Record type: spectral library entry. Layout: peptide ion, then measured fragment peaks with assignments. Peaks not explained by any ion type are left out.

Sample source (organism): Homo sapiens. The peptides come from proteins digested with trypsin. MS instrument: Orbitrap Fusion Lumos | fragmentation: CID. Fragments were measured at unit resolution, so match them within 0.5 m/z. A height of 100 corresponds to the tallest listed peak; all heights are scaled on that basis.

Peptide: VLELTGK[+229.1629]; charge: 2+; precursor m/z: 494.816
-----
> 485.91;100 (p-H2O++)
> 433.22;81 (y2+)
> 534.30;48 (y3+)
> 376.28;42 (y1+)
> 556.29;38 (b5+)
> 647.44;23 (y4+)
> 455.24;22 (b4+)
> 613.35;22 (b6+)
> 538.31;19 (b5-H2O+)
> 342.18;16 (b3+)
> 388.73;14 (y5++)
> 434.28;13 (y2+ isotope)
> 776.44;12 (y5+)
> 379.72;11 (y5-H2O++)
> 213.08;11 (b2+)
> 614.39;8 (b6+ isotope)
> 185.12;8 (a2+)
> 535.30;7 (y3+ isotope)
> 557.32;7 (b5+ isotope)
> 427.25;6 (a4+)
> 377.23;6 (y1+ isotope)
> 456.33;5 (b4+ isotope)
> 539.30;4 (b5-H2O+ isotope)
> 777.51;3 (y5+ isotope)
-----
Estimated confidence: confident, 99%

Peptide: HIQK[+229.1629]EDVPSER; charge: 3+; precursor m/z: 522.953
-----
> 659.05;100 (y9++)
> 491.03;74 (b6++)
> 715.73;31 (y10++)
> 587.23;29 (y5+)
> 223.12;20 (a2+)
> 488.16;16 (y4+)
> 251.12;14 (b2+)
> 697.21;13 (b10++)
> 588.29;12 (y5+ isotope)
> 433.15;12 (b5++)
> 595.06;9 (y8++)
> 540.22;6 (b7++)
> 702.35;4 (y6+)
-----
Estimated confidence: confident, 99%

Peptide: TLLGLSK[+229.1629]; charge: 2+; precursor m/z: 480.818
-----
> 463.26;100 (y2+)
> 373.82;62 (y5++)
> 633.35;39 (y4+)
> 376.28;35 (y1+)
> 498.34;31 (b5+)
> 471.87;24 (p-H2O++)
> 746.49;16 (y5+)
> 215.13;16 (b2+)
> 464.26;15 (y2+ isotope)
> 585.33;14 (b6+)
> 328.20;12 (b3+)
> 470.37;12 (a5+)
> 576.31;12 (y3+)
> 187.16;11 (a2+)
> 367.21;11 (b4-H2O+)
> 634.32;10 (y4+ isotope)
> 385.31;10 (b4+)
> 567.30;6 (b6-H2O+)
> 499.28;5 (b5+ isotope)
> 747.50;4 (y5+ isotope)
> 377.29;3 (y1+ isotope)
> 586.37;3 (b6+ isotope)
> 577.37;3 (y3+ isotope)
> 368.21;2 (b4-H2O+ isotope)
> 386.30;2 (b4+ isotope)
> 568.29;2 (b6-H2O+ isotope)
-----
Estimated confidence: confident, 98%

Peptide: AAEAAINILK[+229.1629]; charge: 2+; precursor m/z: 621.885
-----
> 489.31;100 (y2+)
> 376.26;80 (y1+)
> 754.40;65 (b8+)
> 867.49;43 (b9+)
> 716.47;39 (y4+)
> 527.26;22 (b6+)
> 737.36;21 (b8-NH3+)
> 613.05;20 (p-H2O++)
> 602.40;17 (y3+)
> 829.56;15 (y5+)
> 490.30;14 (y2+ isotope)
> 755.41;14 (b8+ isotope)
> 641.34;13 (b7+)
> 414.17;11 (b5+)
> 850.46;10 (b9-NH3+)
> 486.27;8 (y7++)
> 738.30;7 (b8-NH3+ isotope)
> 868.45;7 (b9+ isotope)
> 603.56;7 (y3+ isotope)
> 717.51;6 (y4+ isotope)
> 377.12;6 (y1+ isotope)
> 900.64;6 (y6+)
> 586.34;5 (y9++)
> 830.47;5 (y5+ isotope)
> 528.37;4 (b6+ isotope)
> 642.33;3 (b7+ isotope)
> 624.29;3 (b7-NH3+)
> 699.45;3 (y4-NH3+)
-----
Estimated confidence: confident, 99%

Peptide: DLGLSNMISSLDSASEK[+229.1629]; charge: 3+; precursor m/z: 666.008
-----
> 376.22;100 (y1+)
> 592.33;98 (y3+)
> 505.37;54 (y2+)
> 703.06;49 (b14++)
> 633.54;46 (y10++)
> 576.98;45 (y9++)
> 844.42;42 (b8+)
> 799.62;40 (y13++)
> 845.36;22 (b8+ isotope)
> 377.16;22 (y1+ isotope)
> 506.30;17 (y2+ isotope)
> 931.43;16 (b9+)
> 533.29;12 (y8++)
-----
Estimated confidence: confident, 99%